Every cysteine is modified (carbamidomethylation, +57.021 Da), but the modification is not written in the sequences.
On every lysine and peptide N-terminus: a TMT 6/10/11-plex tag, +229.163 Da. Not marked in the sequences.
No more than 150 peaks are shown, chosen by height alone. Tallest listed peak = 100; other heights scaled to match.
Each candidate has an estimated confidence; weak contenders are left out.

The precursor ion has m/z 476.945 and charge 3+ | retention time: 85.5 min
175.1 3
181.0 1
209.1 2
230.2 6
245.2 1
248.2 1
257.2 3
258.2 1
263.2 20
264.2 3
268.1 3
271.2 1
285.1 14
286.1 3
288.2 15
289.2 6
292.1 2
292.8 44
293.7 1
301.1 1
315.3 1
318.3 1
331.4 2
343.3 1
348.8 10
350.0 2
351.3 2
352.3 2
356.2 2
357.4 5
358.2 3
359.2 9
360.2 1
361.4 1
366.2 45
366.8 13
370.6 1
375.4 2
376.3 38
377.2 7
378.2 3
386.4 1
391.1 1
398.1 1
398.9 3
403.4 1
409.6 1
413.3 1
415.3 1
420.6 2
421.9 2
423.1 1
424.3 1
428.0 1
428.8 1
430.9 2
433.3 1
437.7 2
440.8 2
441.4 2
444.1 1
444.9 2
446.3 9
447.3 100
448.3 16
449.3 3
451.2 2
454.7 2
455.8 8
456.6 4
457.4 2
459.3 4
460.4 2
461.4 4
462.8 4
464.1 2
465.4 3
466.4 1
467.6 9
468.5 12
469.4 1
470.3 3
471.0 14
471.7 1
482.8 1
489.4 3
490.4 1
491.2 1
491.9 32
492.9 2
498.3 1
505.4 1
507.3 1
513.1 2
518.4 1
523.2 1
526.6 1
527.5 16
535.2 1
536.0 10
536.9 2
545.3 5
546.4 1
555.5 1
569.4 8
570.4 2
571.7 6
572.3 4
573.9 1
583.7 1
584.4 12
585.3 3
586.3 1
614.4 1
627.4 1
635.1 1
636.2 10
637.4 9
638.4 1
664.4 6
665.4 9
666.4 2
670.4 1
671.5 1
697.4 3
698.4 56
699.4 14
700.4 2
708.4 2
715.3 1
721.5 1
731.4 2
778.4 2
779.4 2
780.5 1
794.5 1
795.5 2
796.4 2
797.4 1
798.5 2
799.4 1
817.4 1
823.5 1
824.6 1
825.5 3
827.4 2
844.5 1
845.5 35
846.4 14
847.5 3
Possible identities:
* EPLEFHAK: almost certain
Elemental formula: C61[13C]8H107N13[15N]2O17; Calculated mass: 1427.8178 Da; Backbone bonds with an ion: 6 of 7; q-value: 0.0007; Taxon: Homo sapiens; Precursor neutral mass: 1427.813 Da; Residues the ladder does not order: P2-L3
Assigned peaks:
292.8,y3++
359.2,b1
360.2,b1 isotope
366.2,y4++
376.3,y1
377.2,y1 isotope
430.9,y5++
447.3,y2
448.3,y2 isotope
471.0,parent-H2O+++
491.9,b6++
527.5,b7++
536.0,y7++
569.4,b3
570.4,b3 isotope
584.4,y3
585.3,y3 isotope
698.4,b4
699.4,b4 isotope
845.5,b5
846.4,b5 isotope

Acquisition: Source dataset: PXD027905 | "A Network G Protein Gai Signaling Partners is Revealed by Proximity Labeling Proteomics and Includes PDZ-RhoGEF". The biological source of the sample is Homo sapiens. Protease for the digest: trypsin. Acquired on Orbitrap Fusion with CID. Fragments were measured at unit resolution, so match them within 0.5 m/z.